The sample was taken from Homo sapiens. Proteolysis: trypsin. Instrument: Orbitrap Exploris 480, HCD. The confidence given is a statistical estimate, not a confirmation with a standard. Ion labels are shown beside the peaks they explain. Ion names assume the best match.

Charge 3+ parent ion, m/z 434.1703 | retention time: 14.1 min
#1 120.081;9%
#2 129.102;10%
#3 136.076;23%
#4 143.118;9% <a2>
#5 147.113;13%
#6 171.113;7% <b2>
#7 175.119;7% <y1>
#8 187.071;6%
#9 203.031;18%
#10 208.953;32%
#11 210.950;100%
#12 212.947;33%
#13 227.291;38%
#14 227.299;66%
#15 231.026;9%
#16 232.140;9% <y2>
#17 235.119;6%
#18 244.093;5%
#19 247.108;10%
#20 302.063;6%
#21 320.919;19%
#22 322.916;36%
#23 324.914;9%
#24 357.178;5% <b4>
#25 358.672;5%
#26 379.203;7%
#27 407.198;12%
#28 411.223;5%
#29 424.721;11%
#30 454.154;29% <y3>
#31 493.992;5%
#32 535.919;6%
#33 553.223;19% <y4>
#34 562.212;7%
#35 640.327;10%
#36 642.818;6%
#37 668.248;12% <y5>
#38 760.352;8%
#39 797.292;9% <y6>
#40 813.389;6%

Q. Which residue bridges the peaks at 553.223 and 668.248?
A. Gap of 115.025 observed, consistent with residue mass 115.027 for aspartate (D).

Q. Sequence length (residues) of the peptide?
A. Length: 11 residues.

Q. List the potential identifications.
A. LGADM[Oxidation]EDVC[Cysteinyl]GR
How sure: probable, 90%

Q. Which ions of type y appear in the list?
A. y1, y2, y3, y4, y5 and y6.

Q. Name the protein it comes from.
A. Apolipoprotein E (APOE, P02649), residues 122 to 132.

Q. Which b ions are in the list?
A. b2 and b4.

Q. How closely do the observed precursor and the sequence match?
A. The m/z calculates to 434.1704, so the error is -0.2 ppm.